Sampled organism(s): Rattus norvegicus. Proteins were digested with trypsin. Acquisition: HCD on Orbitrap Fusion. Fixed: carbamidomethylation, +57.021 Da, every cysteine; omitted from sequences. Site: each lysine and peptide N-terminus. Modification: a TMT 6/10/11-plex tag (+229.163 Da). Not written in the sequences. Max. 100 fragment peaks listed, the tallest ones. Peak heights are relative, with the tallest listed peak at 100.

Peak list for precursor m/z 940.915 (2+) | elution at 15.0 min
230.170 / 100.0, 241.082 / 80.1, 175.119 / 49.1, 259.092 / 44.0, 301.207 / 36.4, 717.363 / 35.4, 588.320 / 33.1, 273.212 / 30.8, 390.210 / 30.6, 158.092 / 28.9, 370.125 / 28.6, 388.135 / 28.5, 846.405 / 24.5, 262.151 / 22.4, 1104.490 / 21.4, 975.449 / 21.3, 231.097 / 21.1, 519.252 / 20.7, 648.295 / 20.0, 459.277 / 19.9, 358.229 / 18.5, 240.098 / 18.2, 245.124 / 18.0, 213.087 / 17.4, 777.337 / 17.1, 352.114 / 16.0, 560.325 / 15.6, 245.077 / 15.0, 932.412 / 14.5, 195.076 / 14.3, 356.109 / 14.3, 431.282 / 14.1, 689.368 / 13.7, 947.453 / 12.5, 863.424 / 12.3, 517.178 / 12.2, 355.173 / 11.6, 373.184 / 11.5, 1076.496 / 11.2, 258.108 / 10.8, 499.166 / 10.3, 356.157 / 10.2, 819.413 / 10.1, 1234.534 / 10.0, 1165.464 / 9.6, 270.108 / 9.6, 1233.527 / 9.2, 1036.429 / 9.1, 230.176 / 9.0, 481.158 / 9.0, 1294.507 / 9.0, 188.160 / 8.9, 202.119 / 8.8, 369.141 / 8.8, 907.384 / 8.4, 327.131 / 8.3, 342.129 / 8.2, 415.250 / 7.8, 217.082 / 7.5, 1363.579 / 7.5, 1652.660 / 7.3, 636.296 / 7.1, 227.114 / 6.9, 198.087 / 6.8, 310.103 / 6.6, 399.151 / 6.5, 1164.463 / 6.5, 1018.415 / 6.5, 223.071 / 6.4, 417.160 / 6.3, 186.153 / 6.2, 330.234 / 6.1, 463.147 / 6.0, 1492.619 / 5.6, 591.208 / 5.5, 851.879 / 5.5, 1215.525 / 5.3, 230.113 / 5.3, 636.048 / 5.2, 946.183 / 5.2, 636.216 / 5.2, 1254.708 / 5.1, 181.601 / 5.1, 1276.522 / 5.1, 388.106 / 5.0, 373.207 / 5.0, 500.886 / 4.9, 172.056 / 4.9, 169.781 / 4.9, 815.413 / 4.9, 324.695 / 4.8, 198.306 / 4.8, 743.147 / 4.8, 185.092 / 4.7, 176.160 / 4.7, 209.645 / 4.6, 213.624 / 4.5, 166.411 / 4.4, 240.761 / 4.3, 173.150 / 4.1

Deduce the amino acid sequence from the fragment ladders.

The 2+ precursor at m/z 940.915 corresponds to a neutral mass of 1879.815 Da.

The y ions, taken from the C-terminus, build up from water plus a proton (19.018):
y1 175.119: +156.101 = R
y2 262.151: +87.032 = S
y3 390.210: +128.059 = Q
y4 519.252: +129.042 = E
y5 648.295: +129.043 = E
y6 777.337: +129.042 = E
y 1164.463: +387.126 = a stretch that the mass alone does not identify
MH+ exceeds the last y ion by 716.36, corresponding to a stretch that the mass alone does not identify

The b-ion series, read from the N-terminus, with a start of 1.007 (one proton):
b1 301.207: +300.200 = A with the terminal +229.16
b2 358.229: +57.022 = G
b3 459.277: +101.048 = T
b4 588.320: +129.043 = E
b5 717.363: +129.043 = E
b6 846.405: +129.042 = E
b7 975.449: +129.044 = E
b8 1104.490: +129.041 = E
b9 1233.527: +129.037 = E

Spectrum assigned to AGTEEEEEEEEQSR (calc. 1879.812 Da).

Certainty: 99%
Explained peaks: 158.092: y1-NH3+, 175.119: y1+, 230.170: intact tag, 245.124: y2-NH3+, 262.151: y2+, 273.212: a1+, 301.207: b1+, 330.234: a2+, 358.229: b2+, 370.125: int(EEE-H2O), 373.184: y3-NH3+, 388.135: int(EEE), 390.210: y3+, 417.160: int(GTEE), 431.282: a3+, 459.277: b3+, 517.178: int(EEEE), 519.252: y4+, 560.325: a4+, 588.320: b4+, 648.295: y5+, 689.368: a5+, 717.363: b5+, 777.337: y6+, 846.405: b6+, 947.453: a7+, 975.449: b7+, 1076.496: a8+, 1104.490: b8+, 1164.463: y9+, 1215.525: b9-H2O+, 1233.527: b9+, 1234.534: b9+ isotope